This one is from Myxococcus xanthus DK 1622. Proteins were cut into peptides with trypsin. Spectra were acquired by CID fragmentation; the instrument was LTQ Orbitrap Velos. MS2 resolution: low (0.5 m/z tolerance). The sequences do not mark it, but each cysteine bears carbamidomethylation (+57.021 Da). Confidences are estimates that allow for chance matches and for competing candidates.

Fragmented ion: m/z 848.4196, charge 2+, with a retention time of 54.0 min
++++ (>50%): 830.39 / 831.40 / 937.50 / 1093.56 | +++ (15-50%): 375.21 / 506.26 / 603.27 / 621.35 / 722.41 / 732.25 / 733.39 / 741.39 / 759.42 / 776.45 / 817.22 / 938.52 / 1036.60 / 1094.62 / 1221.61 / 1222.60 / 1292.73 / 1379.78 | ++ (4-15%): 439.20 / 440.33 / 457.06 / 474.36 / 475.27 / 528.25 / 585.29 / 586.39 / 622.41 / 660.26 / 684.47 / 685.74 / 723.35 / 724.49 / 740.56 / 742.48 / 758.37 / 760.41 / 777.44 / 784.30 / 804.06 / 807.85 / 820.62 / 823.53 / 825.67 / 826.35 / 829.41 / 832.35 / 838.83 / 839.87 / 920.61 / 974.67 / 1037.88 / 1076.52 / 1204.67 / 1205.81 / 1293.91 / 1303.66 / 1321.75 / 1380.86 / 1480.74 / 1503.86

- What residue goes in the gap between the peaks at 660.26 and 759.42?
  The match is valine (V): gap 99.16, residue mass 99.07.

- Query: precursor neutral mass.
  Neutral mass: 1694.825 Da; formula: (m/z − 1.00728) × 2.

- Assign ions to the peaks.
  y3 375.21
y4 474.36
y5 621.35
y6 722.41
y7 823.53
y8 937.50
y9 1036.60
y10 1093.56
y11 1221.61
y12 1292.73
y13 1379.78
y14 1480.74
b5 475.27
b6 603.27
b7 660.26
b8 759.42
b10 974.67
b12 1222.60
b13 1321.75
y8-17 920.61
y10-17 1076.52
b6-18 585.29
b8-18 741.39
b13-18 1303.66
b15-18 1503.86
y11-17 or b12-18 1204.67
y5 isotope 622.41
y6 isotope 723.35
b8-18 isotope 742.48
b8 isotope 760.41
y8 isotope 938.52
y10 isotope 1094.62
y12 isotope 1293.91
y13 isotope 1380.86

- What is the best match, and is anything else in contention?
  1. SQTSAQGVNTTFVEAR (confidence 99%)